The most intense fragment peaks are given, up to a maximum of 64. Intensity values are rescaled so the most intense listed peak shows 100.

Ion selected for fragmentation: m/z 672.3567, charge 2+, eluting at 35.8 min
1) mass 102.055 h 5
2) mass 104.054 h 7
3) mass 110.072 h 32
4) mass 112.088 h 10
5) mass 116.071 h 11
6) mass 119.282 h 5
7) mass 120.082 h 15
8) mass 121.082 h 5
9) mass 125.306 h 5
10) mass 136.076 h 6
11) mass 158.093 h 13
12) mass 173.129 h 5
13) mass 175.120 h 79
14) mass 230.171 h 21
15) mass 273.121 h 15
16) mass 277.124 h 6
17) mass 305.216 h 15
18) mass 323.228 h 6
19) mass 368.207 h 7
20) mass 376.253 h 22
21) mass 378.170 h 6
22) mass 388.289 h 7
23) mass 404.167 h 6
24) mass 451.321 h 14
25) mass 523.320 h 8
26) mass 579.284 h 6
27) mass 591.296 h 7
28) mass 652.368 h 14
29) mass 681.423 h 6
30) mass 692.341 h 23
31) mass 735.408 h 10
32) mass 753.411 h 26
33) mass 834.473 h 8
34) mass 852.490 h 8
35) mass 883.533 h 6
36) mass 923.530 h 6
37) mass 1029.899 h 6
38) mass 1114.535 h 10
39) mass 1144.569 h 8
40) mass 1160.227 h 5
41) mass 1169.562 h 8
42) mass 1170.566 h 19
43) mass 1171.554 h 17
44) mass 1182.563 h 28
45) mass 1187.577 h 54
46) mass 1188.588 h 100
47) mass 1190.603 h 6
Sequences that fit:
* [+304.2071]-AFETVAMDR - very strong, 99%
Modified residues: a TMTpro tag on the N-terminus
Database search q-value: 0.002
Neutral mass: 1342.699 Da
Residues whose order the peaks leave open: M7-D8
Explained peaks:
175.120: y1+ +R
591.296: y5+
692.341: y6+ +T
376.253: b1+ +[+304.2071]-A
523.320: b2+ +F
652.368: b3+ +E
753.411: b4+ +T
852.490: b5+ +V
923.530: b6+ +A
1169.562: b8+ +MD
158.093: y1-NH3+
273.121: y2-NH3+
404.167: y3-NH3+
735.408: b4-H2O+
834.473: b5-H2O+
378.170: internal-FET
102.055: imm. E
104.054: imm. M
112.088: imm. R-NH3
120.082: imm. F
305.216: cleaved tag

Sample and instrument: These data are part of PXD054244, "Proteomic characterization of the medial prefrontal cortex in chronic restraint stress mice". The material is from Mus musculus. Digest: trypsin. MS/MS acquired on Orbitrap Fusion Lumos.